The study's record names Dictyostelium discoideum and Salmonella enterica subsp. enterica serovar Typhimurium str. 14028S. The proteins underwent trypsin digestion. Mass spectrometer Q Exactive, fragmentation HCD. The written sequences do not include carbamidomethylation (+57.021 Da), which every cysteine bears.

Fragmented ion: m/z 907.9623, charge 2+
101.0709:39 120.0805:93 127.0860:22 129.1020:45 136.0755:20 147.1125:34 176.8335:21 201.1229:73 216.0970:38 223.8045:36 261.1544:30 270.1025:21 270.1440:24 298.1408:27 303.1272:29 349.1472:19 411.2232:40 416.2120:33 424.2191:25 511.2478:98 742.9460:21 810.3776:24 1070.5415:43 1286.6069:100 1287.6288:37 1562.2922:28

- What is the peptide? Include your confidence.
  LSSQISEIFDAISYNK
Confidence: 99%

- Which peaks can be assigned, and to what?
  y1 +K = 147.1125, y2 +N = 261.1544, y3 +Y = 424.2191, y4 +S = 511.2478, y9 = 1070.5415, y11 +SE = 1286.6069, b2 +LS = 201.1229, b4 +SQ = 416.2120, y1-H2O = 129.1020, b3-H2O = 270.1440, b12-NH3 = 1287.6288, internal SQ = 216.0970, internal SSQ = 303.1272, immonium Q = 101.0709, immonium F = 120.0805, immonium Y = 136.0755

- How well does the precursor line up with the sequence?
  The deviation from the calculated m/z of 907.9622 is +0.1 ppm.

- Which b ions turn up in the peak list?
  b2 and b4.

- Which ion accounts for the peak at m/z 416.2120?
  m/z 416.2120 is labelled b4, which refers to the first 4 residues (LSSQ), charge 1+.